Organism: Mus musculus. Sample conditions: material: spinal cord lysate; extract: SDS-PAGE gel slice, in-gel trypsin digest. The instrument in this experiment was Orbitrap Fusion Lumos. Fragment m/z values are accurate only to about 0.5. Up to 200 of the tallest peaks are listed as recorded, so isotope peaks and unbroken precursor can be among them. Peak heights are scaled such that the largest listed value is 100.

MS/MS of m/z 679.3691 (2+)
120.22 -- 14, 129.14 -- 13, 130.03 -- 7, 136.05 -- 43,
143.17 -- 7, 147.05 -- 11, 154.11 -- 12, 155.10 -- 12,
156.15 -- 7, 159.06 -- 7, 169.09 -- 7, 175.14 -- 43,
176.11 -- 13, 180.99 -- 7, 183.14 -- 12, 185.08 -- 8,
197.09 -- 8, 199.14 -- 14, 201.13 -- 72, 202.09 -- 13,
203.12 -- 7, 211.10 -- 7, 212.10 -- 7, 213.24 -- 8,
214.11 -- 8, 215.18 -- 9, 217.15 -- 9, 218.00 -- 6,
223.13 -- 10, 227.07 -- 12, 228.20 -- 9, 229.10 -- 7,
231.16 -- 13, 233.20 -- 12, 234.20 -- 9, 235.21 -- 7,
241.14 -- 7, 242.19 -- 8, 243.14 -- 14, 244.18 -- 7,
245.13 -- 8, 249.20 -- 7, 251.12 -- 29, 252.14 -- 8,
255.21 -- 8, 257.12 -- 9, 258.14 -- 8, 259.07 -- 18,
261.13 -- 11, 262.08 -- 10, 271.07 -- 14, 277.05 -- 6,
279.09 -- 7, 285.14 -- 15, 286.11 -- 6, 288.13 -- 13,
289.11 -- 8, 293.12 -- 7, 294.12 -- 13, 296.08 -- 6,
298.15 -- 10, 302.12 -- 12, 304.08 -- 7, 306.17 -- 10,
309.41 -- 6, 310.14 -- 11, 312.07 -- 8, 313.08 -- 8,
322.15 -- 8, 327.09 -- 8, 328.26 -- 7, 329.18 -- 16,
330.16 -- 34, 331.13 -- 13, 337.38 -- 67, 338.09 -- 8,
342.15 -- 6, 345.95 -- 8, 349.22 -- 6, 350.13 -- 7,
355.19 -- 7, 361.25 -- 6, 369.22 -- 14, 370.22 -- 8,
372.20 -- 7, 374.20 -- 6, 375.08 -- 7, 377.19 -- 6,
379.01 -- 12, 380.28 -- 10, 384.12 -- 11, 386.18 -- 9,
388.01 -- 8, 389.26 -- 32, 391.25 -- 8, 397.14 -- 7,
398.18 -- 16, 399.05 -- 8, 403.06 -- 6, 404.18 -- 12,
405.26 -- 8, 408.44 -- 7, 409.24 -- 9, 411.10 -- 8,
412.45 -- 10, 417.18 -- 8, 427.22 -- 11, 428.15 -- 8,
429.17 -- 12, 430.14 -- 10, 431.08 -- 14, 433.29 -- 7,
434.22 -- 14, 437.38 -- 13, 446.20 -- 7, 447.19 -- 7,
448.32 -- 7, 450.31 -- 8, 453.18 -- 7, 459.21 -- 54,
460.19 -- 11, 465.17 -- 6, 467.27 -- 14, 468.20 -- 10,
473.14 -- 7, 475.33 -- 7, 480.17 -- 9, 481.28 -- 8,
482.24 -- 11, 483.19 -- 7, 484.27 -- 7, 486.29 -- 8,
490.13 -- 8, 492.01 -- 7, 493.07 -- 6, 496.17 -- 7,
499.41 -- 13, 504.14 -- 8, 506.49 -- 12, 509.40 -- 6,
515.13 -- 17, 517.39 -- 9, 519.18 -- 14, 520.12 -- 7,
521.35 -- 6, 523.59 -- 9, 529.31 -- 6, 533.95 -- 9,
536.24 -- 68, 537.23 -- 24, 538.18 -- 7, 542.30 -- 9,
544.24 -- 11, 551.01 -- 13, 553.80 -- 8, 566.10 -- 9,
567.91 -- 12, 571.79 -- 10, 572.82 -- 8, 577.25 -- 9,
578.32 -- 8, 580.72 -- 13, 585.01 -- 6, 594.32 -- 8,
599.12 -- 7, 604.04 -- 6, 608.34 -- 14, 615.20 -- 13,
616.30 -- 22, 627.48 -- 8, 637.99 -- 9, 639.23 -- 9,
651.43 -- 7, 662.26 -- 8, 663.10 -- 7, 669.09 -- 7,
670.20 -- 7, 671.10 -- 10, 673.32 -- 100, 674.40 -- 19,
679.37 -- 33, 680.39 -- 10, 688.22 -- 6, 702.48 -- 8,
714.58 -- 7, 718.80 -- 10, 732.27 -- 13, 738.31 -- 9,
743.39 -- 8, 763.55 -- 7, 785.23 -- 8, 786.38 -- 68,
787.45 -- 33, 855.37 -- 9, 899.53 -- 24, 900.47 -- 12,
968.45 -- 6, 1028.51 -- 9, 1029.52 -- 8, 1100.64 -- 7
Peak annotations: 175.14 [y1 +R]; 288.13 [y2 +L]; 389.26 [y3 +T]; 536.24 [y4 +F]; 673.32 [y5 +H]; 337.38 [y5^2]; 786.38 [y6 +L]; 899.53 [y7 +I]; 1028.51 [y8 +E]; 259.07 [b2 +(-h2o)-EF]; 330.16 [b3 +A]; 459.21 [b4 +E]; 372.20 [y3-17]; 241.14 [b2-18]; 312.07 [b3-18]; 231.16 [a2]; 302.12 [a3]; 460.19 [b4 iso1]; 537.23 [y4 iso1]; 674.40 [y5 iso1]; 787.45 [y6 iso1]; 900.47 [y7 iso1]
Best candidate: (-h2o)-EFAEILHFTLR (almost certain)
Calculated monoisotopic mass: 1356.7190 Da
Mass error: +3.4 ppm
Explained intensity: 28%
Protein match: CYFIP-related Rac1 interactor A (Cyria, Q8BHZ0)
Organism: Mus musculus
Neutral mass: 1356.724 Da